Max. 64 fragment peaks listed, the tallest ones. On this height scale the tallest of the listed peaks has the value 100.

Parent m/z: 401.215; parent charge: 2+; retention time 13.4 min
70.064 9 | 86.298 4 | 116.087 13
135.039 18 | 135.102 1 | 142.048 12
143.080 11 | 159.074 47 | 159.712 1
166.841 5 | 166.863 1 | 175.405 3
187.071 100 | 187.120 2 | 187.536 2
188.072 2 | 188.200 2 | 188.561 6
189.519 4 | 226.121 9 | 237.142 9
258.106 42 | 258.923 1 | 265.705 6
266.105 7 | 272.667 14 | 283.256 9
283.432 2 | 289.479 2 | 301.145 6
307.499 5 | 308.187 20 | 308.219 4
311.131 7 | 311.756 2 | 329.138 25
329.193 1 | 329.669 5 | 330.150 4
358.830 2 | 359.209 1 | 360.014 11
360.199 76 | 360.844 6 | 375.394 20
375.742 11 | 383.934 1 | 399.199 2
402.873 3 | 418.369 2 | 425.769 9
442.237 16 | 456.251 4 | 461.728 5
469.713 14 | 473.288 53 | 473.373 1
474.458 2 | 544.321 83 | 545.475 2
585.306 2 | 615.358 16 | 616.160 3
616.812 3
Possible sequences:
1. DAAAIANR, 75%
2. something unlisted, 25%
Precursor neutral mass: 800.415 Da
Peak identities: 143.080 is int AA; 159.074 is a(2); 187.071 is b(2); 237.142 is y(4)++; 258.106 is b(3); 272.667 is y(5)++; 308.187 is y(6)++; 311.131 is b(4)-H2O; 360.199 is y(3); 442.237 is b(5); 456.251 is y(4)-NH3; 473.288 is y(4); 544.321 is y(5); 615.358 is y(6)

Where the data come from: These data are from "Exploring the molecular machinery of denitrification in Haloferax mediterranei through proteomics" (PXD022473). Taxon: Haloferax mediterranei ATCC 33500. Sample conditions: strain: R-4 (ATCC 33500); material: membrane fraction (detergent micelles); genotype: wild type; treatment: anaerobic with 50 mM nitrate (denitrifying); time: 6 days anaerobic incubation; medium: 20% salt water with 0.5% yeast extract; extract: Triton X-100 solubilised membrane proteins; method: reversed-phase peptide LC, positive ESI QTOF, Auto MS/MS. Digestion protease: trypsin. Fragmentation used: CID.